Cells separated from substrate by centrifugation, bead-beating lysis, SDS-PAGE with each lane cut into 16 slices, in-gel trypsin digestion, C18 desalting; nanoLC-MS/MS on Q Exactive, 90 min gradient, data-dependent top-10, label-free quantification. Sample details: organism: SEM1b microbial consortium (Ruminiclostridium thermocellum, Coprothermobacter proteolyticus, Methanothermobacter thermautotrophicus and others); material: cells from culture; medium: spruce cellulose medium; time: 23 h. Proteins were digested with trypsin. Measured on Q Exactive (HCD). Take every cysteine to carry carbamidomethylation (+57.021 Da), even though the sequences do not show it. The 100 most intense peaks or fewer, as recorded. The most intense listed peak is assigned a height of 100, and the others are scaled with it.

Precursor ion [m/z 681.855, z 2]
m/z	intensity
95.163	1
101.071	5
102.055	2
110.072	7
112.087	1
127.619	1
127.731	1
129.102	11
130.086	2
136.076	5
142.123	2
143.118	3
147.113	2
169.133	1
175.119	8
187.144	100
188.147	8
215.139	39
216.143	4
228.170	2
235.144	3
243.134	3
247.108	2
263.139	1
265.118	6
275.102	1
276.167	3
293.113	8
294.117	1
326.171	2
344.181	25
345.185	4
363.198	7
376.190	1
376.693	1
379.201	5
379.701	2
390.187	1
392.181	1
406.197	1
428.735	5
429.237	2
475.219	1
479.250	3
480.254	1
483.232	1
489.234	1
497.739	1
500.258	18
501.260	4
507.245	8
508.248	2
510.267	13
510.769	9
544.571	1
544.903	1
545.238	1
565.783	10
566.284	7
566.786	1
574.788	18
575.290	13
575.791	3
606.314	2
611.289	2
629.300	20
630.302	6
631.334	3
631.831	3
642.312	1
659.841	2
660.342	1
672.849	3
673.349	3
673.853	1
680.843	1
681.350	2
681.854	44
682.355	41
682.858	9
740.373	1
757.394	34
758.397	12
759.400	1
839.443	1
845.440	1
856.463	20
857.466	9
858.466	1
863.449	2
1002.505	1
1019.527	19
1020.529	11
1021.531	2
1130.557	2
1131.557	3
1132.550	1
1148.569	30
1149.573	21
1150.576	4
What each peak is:
* 175.12 = y1+
* 276.17 = y2+
* 363.20 = y3+
* 500.26 = y4+
* 629.30 = y5+
* 757.39 = y6+
* 379.20 = y6++
* 856.46 = y7+
* 428.74 = y7++
* 1019.53 = y8+
* 510.27 = y8++
* 1148.57 = y9+
* 574.79 = y9++
* 631.33 = y10++
* 215.14 = b2+
* 344.18 = b3+
* 507.25 = b4+
* 606.31 = b5+
* 863.45 = b7+
* 345.19 = y3-H2O+
* 483.23 = y4-NH3+
* 611.29 = y5-H2O+
* 740.37 = y6-NH3+
* 839.44 = y7-NH3+
* 1002.51 = y8-NH3+
* 1130.56 = y9-H2O+
* 565.78 = y9-H2O++
* 326.17 = b3-H2O+
* 489.23 = b4-H2O+
* 845.44 = b7-H2O+
* 187.14 = a2+
* 479.25 = a4+
* 672.85 = parent-H2O++
* 681.85 = parent++
* 228.17 = internal VK
* 235.14 = internal YV-CO
* 243.13 = internal IE
* 263.14 = internal YV
* 265.12 = internal EY-CO
* 275.10 = internal EY-H2O
* 293.11 = internal EY
* 392.18 = internal EYV
* 406.20 = internal IEY
* 102.06 = immonium E
* 110.07 = immonium H
* 112.09 = immonium R-NH3
* 136.08 = immonium Y
* 188.15 = a2+ iso1
* 216.14 = b2+ iso1
* 294.12 = internal EY iso1
* 379.70 = y6++ iso1
* 429.24 = y7++ iso1
* 480.25 = a4+ iso1
* 501.26 = y4+ iso1
* 508.25 = b4+ iso1
* 510.77 = y8++ iso1
* 566.28 = y9-H2O++ iso1
* 566.79 = y9-H2O++ iso2
* 575.29 = y9++ iso1
* 575.79 = y9++ iso2
* 630.30 = y5+ iso1
* 631.83 = y10++ iso1
* 673.35 = parent-H2O++ iso1
* 673.85 = parent-H2O++ iso2
* 682.36 = parent++ iso1
* 682.86 = parent++ iso2
* 758.40 = y6+ iso1
* 759.40 = y6+ iso2
* 857.47 = y7+ iso1
* 858.47 = y7+ iso2
* 1020.53 = y8+ iso1
* 1021.53 = y8+ iso2
* 1131.56 = y9-H2O+ iso1
* 1149.57 = y9+ iso1
* 1150.58 = y9+ iso2
Match: TIEYVKEHSTR 99%
Mods: none
Theoretical neutral mass: 1361.6939 Da
Explained intensity: 93%
Backbone bonds with an ion: 10 of 10
From protein: 3-isopropylmalate dehydratase large subunit (leuC, A3DHI4)
Protein positions: 234-244
Protein's organism: Acetivibrio thermocellus
Measured neutral mass: 1361.695 Da